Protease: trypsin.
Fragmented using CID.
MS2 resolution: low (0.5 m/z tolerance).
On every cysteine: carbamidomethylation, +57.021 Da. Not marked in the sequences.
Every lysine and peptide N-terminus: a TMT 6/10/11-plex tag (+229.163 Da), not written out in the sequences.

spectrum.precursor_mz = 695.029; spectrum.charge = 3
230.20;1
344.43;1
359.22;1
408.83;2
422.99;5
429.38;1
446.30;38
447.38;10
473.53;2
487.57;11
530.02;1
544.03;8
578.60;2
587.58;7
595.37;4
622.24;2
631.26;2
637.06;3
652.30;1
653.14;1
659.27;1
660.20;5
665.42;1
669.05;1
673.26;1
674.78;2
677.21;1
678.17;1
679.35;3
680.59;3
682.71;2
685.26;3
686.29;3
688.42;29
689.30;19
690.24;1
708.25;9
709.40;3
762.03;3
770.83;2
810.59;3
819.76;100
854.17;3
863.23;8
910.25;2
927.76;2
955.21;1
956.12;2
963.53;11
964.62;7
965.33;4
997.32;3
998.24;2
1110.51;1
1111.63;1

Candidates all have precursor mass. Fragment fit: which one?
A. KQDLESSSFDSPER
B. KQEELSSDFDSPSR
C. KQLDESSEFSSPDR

B

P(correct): 99%
Identified fragments: [(422.99, "b3++"), (446.30, "y4+"), (447.38, "y4+ M+1"), (487.57, "b4++"), (544.03, "b5++"), (679.35, "b8-H2O++"), (688.42, "b8++"), (708.25, "y6+"), (709.40, "y6+ M+1"), (762.03, "b9++"), (810.59, "b10-H2O++"), (819.76, "b10++"), (854.17, "b11-H2O++"), (863.23, "b11++"), (997.32, "y9+"), (998.24, "y9+ M+1")]